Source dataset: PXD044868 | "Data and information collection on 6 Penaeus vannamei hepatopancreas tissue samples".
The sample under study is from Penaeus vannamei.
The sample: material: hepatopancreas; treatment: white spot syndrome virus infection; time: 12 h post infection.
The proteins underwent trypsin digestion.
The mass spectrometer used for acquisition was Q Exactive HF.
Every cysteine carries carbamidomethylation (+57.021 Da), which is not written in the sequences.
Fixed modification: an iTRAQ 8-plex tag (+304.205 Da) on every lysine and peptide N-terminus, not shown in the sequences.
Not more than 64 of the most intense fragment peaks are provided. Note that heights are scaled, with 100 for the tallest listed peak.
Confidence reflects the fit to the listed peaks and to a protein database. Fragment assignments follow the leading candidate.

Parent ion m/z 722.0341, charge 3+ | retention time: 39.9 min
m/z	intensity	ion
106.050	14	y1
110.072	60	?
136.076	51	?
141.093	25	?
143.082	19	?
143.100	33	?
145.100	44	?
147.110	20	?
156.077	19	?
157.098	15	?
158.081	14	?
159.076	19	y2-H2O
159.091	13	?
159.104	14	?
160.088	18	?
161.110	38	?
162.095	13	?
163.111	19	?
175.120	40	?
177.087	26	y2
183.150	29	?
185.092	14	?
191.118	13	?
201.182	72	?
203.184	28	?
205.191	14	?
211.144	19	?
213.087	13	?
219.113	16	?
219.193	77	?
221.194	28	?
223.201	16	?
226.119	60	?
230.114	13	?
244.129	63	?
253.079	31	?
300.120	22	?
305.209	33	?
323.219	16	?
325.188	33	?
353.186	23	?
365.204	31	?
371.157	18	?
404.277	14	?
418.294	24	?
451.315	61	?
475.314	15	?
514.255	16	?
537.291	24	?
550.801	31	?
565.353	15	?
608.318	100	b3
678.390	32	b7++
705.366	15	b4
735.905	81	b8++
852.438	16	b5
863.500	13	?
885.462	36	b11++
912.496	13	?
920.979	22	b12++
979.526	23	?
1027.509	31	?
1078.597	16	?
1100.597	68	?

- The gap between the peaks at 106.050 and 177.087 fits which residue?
  The interval measures 71.037 and matches alanine (A), residue mass 71.037.

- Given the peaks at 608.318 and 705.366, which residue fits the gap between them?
  A difference of 97.048 is observed; it matches proline (P), residue mass 97.053.

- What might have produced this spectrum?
  - TSDPFAKDPSDAFAS, probability 0.99

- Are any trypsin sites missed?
  1 skipped, after K7.

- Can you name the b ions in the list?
  b3, b4, b5, b7, b8, b11 and b12.

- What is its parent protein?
  Uncharacterized protein (C7M84_000895, A0A3R7QW30), residues 105 to 119.

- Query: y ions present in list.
  y1 and y2.